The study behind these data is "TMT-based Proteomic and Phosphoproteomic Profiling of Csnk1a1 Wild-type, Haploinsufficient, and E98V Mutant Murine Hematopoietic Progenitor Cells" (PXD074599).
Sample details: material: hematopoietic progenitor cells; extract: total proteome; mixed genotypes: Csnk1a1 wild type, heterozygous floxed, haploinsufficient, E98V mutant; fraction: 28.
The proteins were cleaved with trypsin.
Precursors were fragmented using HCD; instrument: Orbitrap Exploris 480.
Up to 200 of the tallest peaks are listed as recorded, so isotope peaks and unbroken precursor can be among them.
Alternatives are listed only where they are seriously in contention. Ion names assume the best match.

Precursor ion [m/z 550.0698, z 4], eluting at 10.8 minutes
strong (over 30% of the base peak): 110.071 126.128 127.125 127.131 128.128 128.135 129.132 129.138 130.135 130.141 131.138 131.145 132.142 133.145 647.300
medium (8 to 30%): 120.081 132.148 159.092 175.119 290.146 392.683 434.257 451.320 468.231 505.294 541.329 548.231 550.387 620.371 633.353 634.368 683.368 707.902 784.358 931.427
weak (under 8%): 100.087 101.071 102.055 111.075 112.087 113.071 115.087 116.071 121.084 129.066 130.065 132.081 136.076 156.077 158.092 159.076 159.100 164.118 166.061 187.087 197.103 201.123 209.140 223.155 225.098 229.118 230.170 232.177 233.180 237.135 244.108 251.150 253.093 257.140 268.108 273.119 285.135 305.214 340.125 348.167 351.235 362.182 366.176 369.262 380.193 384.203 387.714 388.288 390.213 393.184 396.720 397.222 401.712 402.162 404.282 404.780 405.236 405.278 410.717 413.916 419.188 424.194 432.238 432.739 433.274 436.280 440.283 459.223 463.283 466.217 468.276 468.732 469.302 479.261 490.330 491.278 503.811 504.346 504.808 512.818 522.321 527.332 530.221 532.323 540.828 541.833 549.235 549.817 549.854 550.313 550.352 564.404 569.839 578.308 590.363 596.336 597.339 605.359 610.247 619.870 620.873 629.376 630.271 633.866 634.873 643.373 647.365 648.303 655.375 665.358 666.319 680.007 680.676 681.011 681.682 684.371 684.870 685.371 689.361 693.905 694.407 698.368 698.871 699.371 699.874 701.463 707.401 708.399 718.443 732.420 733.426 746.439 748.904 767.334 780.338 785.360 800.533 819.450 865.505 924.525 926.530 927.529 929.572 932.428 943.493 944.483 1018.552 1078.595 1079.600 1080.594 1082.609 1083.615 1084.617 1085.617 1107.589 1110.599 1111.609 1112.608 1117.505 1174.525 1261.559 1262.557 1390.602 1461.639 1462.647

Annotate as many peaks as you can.
101.071 is immonium Q, 102.055 is immonium E, 110.071 is immonium H, 111.075 is immonium H isotope, 126.128 is reporter ion, 127.125 is reporter ion, 127.131 is reporter ion, 128.128 is reporter ion, 128.135 is reporter ion, 129.132 is reporter ion, 129.138 is reporter ion, 130.135 is reporter ion, 130.141 is reporter ion, 131.138 is reporter ion, 131.145 is reporter ion, 132.142 is reporter ion, 132.148 is reporter ion, 133.145 is reporter ion, 305.214 is intact tag, 348.167 is int EVH-H2O, 351.235 is y3²⁺, 362.182 is int HLE-H2O, 366.176 is int EVH, 380.193 is int HLE, 424.194 is int SAQH, 434.257 is b1, 451.320 is y1, 479.261 is int HLEV, 505.294 is b2, 564.404 is y2, 578.308 is b8²⁺, 590.363 is y7²⁺, 605.359 is a3, 633.353 is b3, 699.371 is b10²⁺, 699.874 is b10²⁺ isotope, 701.463 is y3, 732.420 is b4, 733.426 is b4 isotope, 748.904 is b11²⁺, 800.533 is y4, 819.450 is b5, 929.572 is y5, 1018.552 is b7

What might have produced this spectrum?
(+304.21)-EAQVSAQHLEVHLK(+304.21), very strong, 99%